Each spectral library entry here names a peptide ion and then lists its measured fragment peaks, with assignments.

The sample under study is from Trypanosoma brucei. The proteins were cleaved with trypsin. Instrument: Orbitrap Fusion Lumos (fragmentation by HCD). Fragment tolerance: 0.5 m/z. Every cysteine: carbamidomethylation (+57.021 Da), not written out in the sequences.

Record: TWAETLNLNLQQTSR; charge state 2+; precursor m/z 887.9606
{"mz": 159.05, "i": 14.9} (W immonium)
{"mz": 171.12, "i": 6.7}
{"mz": 175.16, "i": 11.2} (y1)
{"mz": 187.09, "i": 21.1}
{"mz": 201.13, "i": 8.4}
{"mz": 228.15, "i": 6.8}
{"mz": 230.17, "i": 8.4}
{"mz": 242.14, "i": 16.1}
{"mz": 258.15, "i": 8.4}
{"mz": 260.18, "i": 64.7} (a2)
{"mz": 261.16, "i": 7.3}
{"mz": 262.20, "i": 11.5} (y2)
{"mz": 270.14, "i": 7.0} (b2-H2O)
{"mz": 284.13, "i": 10.6}
{"mz": 288.20, "i": 76.6} (b2)
{"mz": 289.14, "i": 7.9}
{"mz": 302.21, "i": 12.7}
{"mz": 359.19, "i": 28.3} (b3)
{"mz": 363.26, "i": 14.4} (y3)
{"mz": 387.21, "i": 11.0}
{"mz": 442.24, "i": 7.4}
{"mz": 470.20, "i": 6.7} (b4-H2O)
{"mz": 488.26, "i": 13.1} (b4)
{"mz": 491.29, "i": 22.4} (y4)
{"mz": 553.30, "i": 9.6}
{"mz": 554.28, "i": 6.2}
{"mz": 556.28, "i": 6.3}
{"mz": 560.30, "i": 6.4}
{"mz": 571.34, "i": 13.5} (b5-H2O)
{"mz": 589.32, "i": 6.2} (b5)
{"mz": 602.34, "i": 8.8} (y5-NH3)
{"mz": 619.37, "i": 29.7} (y5)
{"mz": 620.33, "i": 8.4} (y5 iso1)
{"mz": 684.44, "i": 12.4} (b6-H2O)
{"mz": 732.49, "i": 22.7} (y6)
{"mz": 733.41, "i": 7.6} (y6 iso1)
{"mz": 798.34, "i": 6.2} (b7-H2O)
{"mz": 829.55, "i": 8.5} (y7-NH3)
{"mz": 846.56, "i": 71.2} (y7)
{"mz": 847.54, "i": 20.4} (y7 iso1)
{"mz": 852.43, "i": 6.6}
{"mz": 869.51, "i": 7.7}
{"mz": 870.49, "i": 10.0}
{"mz": 929.58, "i": 6.1} (b8)
{"mz": 959.59, "i": 46.9} (y8)
{"mz": 960.64, "i": 15.7} (y8 iso1)
{"mz": 1056.65, "i": 11.8} (y9-NH3)
{"mz": 1073.66, "i": 100.0} (y9)
{"mz": 1074.63, "i": 42.9} (y9 iso1)
{"mz": 1169.66, "i": 6.9} (y10-NH3)
{"mz": 1186.72, "i": 57.7} (y10)
{"mz": 1187.71, "i": 27.6} (y10 iso1)
{"mz": 1270.76, "i": 11.2} (y11-NH3)
{"mz": 1287.81, "i": 64.9} (y11)
{"mz": 1288.82, "i": 34.2} (y11 iso1)
{"mz": 1398.87, "i": 7.2} (y12-H2O)
{"mz": 1399.78, "i": 6.9}
{"mz": 1416.85, "i": 46.5} (y12)
{"mz": 1417.82, "i": 27.4} (y12 iso1)
{"mz": 1469.84, "i": 6.0} (y13-H2O)
{"mz": 1470.84, "i": 11.6} (y13-NH3)
{"mz": 1471.88, "i": 6.6} (y13-NH3 iso1)
{"mz": 1487.87, "i": 75.9} (y13)
{"mz": 1488.85, "i": 41.3} (y13 iso1)
P(correct): 99%

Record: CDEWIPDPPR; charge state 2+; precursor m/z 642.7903
{"mz": 129.20, "i": 23.0}
{"mz": 130.18, "i": 12.8}
{"mz": 131.13, "i": 13.6}
{"mz": 136.14, "i": 20.1}
{"mz": 147.13, "i": 11.6}
{"mz": 157.12, "i": 14.4} (y1-H2O)
{"mz": 158.14, "i": 11.7}
{"mz": 159.11, "i": 21.2} (W immonium)
{"mz": 175.16, "i": 29.5} (y1)
{"mz": 183.21, "i": 11.6}
{"mz": 185.16, "i": 17.6}
{"mz": 187.14, "i": 13.1}
{"mz": 200.26, "i": 17.6}
{"mz": 201.20, "i": 13.8}
{"mz": 229.20, "i": 11.9}
{"mz": 230.14, "i": 12.7}
{"mz": 243.23, "i": 11.6}
{"mz": 257.19, "i": 10.8}
{"mz": 272.25, "i": 12.5} (y2)
{"mz": 276.14, "i": 20.4} (b2)
{"mz": 285.18, "i": 13.7}
{"mz": 286.21, "i": 11.2}
{"mz": 288.30, "i": 15.6}
{"mz": 313.20, "i": 13.1}
{"mz": 347.29, "i": 12.1}
{"mz": 365.21, "i": 19.3}
{"mz": 369.29, "i": 100.0} (y3)
{"mz": 370.24, "i": 24.0} (y3 iso1)
{"mz": 398.32, "i": 11.5}
{"mz": 405.19, "i": 39.5} (b3)
{"mz": 439.22, "i": 12.0}
{"mz": 456.30, "i": 15.3}
{"mz": 457.27, "i": 11.9}
{"mz": 497.27, "i": 11.1}
{"mz": 512.34, "i": 12.1}
{"mz": 515.29, "i": 11.0}
{"mz": 529.90, "i": 44.6}
{"mz": 541.40, "i": 13.0}
{"mz": 546.28, "i": 13.0}
{"mz": 560.36, "i": 18.6}
{"mz": 561.30, "i": 17.4}
{"mz": 563.14, "i": 16.3}
{"mz": 571.34, "i": 10.8}
{"mz": 579.24, "i": 14.8}
{"mz": 581.34, "i": 35.7} (y5)
{"mz": 582.34, "i": 12.4} (y5 iso1)
{"mz": 591.26, "i": 19.4} (b4)
{"mz": 597.23, "i": 11.2}
{"mz": 598.32, "i": 11.1}
{"mz": 599.37, "i": 11.4}
{"mz": 607.31, "i": 15.0}
{"mz": 614.30, "i": 11.0}
{"mz": 624.31, "i": 22.1}
{"mz": 625.33, "i": 38.0}
{"mz": 626.37, "i": 12.5}
{"mz": 633.37, "i": 22.5}
{"mz": 634.37, "i": 19.0}
{"mz": 661.34, "i": 12.3}
{"mz": 732.51, "i": 11.3}
{"mz": 766.49, "i": 11.7}
{"mz": 774.46, "i": 23.8}
{"mz": 814.48, "i": 22.9}
{"mz": 921.56, "i": 52.2}
{"mz": 1058.55, "i": 19.2}
P(correct): 99%